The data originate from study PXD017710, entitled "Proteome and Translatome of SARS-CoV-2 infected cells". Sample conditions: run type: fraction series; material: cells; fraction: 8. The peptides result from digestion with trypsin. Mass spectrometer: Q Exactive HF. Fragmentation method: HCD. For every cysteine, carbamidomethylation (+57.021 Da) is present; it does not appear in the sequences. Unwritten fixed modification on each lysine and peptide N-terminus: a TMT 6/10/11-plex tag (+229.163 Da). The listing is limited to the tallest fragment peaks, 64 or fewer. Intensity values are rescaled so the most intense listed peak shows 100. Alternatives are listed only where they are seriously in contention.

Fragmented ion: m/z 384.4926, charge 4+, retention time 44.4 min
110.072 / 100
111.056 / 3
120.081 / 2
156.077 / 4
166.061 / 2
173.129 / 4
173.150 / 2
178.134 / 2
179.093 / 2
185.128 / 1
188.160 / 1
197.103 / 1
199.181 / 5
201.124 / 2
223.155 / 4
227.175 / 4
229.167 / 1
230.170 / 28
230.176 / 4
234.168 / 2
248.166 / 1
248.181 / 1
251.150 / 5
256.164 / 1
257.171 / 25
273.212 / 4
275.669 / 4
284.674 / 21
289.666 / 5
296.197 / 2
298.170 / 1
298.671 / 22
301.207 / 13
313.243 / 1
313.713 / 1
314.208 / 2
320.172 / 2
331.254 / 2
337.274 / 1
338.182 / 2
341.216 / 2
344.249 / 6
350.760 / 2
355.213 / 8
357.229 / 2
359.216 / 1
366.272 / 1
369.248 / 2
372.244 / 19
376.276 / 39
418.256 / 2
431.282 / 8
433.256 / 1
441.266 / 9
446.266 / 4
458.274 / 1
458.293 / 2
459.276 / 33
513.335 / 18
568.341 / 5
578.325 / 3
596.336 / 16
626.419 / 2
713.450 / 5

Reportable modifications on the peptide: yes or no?
Nope.

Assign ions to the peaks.
110.072: imm(H) | 173.129: int. LS-28 | 199.181: int. LL-28 | 201.124: int. LS | 223.155: int. HL-28 | 227.175: int. LL | 230.170: cleaved tag | 251.150: int. HL | 257.171: y2^2+ | 273.212: a1 | 289.666: b4-18^2+ | 296.197: int. LLS-18 | 298.671: b4^2+ | 301.207: b1 | 313.713: y3^2+ | 314.208: int. LLS | 320.172: int. SHL-18 | 338.182: int. SHL | 344.249: a2 | 355.213: b5^2+ | 357.229: y4^2+ | 372.244: b2 | 376.276: y1 | 431.282: a3 | 441.266: b3-18 | 446.266: b7-18^2+ | 459.276: b3 | 513.335: y2 | 568.341: a4 | 578.325: b4-18 | 596.336: b4 | 626.419: y3 | 713.450: y4

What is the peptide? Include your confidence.
1) AASHLLSIHK 99%